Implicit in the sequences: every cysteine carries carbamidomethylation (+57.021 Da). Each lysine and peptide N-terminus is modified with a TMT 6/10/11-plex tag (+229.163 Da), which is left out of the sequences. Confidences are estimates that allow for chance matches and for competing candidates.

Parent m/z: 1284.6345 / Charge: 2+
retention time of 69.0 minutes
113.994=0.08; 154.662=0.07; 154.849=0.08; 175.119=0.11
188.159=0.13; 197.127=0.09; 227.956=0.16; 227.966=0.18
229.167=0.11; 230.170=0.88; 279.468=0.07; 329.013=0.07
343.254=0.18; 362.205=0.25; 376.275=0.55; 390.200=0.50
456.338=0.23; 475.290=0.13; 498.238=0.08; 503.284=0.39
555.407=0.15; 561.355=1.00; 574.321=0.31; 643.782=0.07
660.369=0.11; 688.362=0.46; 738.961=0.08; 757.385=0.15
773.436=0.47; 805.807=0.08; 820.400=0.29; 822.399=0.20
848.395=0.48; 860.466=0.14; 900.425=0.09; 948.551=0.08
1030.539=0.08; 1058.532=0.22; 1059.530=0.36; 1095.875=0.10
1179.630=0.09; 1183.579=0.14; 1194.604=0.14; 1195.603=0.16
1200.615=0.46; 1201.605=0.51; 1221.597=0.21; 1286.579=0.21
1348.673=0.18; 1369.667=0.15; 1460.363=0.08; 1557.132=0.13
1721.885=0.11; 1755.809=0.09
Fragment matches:
561.355: y3
230.170: whole tag
376.275: y1
390.200: b1
848.395: b5
773.436: y5
1200.615: y9
688.362: b4
503.284: b2
574.321: b3
820.400: a5
362.205: a1
1058.532: b7
1221.597: b8
1183.579: y9-NH3
860.466: y6
475.290: a2
660.369: a4
1030.539: a7
Best candidate: CLANCPLYFPENSPDGQK (very strong)
Elemental formula: C107[13C]8H176N26[15N]2O34S2; Calculated monoisotopic mass: 2567.2554 Da; Precursor error: -0.4 ppm; Share of listed intensity explained: 59%; Cleavages seen: 12 of 17; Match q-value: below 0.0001; Organism: Drosophila melanogaster; Observed mass: 2567.254 Da; Residues whose order the peaks leave open: P6-L7, P10-N12, P14-D15, G16-Q17

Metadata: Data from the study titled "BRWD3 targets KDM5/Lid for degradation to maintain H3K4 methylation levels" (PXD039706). Source organism: Drosophila melanogaster. Sample details: material: embryos; time: 18-24 h after egg laying; extract: anti-HA immunoprecipitation; mixed conditions: BRWD3-HA IP and Oregon-R control IP, 3 replicates each. Proteolytic enzyme: trypsin. Mass spectrometer Orbitrap Fusion, fragmentation HCD.